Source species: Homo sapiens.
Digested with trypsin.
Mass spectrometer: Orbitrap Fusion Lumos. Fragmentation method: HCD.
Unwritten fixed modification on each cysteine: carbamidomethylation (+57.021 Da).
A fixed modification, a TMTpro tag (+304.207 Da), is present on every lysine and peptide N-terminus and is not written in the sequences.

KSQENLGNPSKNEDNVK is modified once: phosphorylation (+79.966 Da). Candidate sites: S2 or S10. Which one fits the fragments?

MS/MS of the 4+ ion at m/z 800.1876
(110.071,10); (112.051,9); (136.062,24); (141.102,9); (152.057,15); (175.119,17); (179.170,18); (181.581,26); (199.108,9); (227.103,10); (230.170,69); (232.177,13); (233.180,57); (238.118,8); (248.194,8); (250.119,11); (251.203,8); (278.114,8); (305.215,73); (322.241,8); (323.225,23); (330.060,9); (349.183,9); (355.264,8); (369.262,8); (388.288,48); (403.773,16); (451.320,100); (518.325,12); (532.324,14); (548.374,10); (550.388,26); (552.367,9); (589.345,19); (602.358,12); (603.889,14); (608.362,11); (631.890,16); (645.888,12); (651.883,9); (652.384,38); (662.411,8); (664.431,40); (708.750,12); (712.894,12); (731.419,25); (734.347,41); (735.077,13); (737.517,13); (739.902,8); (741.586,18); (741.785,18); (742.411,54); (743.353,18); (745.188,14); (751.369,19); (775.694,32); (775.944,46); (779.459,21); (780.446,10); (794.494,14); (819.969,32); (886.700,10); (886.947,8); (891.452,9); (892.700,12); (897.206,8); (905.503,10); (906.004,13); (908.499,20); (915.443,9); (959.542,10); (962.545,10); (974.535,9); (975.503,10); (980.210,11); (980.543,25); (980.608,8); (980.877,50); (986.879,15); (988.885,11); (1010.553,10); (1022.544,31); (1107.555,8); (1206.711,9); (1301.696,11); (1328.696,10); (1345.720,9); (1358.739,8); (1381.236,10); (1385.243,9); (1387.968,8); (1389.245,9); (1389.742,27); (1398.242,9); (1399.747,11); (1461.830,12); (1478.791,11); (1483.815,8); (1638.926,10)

Modification at S2 explains y9++ at 819.969, y11++ at 905.503 and y9 at 1638.926; modification at S10 does not. The modified site is S2, giving KS(+79.97)QENLGNPSKNEDNVK.

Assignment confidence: 0.99
Matched peaks: 305.215 is whole tag | 369.262 is b1++ | 403.773 is b2-H3PO4++ | 451.320 is y1 | 532.324 is b4-H3PO4++ | 550.388 is y2 | 589.345 is b5-H3PO4++ | 645.888 is b6-H3PO4++ | 664.431 is y3 | 731.419 is b8-H3PO4++ | 737.517 is b1 | 775.694 is precursor-H3PO4++++ | 775.944 is precursor-H3PO4++++ 13C | 779.459 is y4 | 819.969 is y9++ | 905.503 is y11++ | 906.004 is y11++ 13C | 908.499 is y5 | 975.503 is int. PSKNED | 1010.553 is y13-NH3++ | 1022.544 is y6 | 1461.830 is b8-H3PO4 | 1638.926 is y9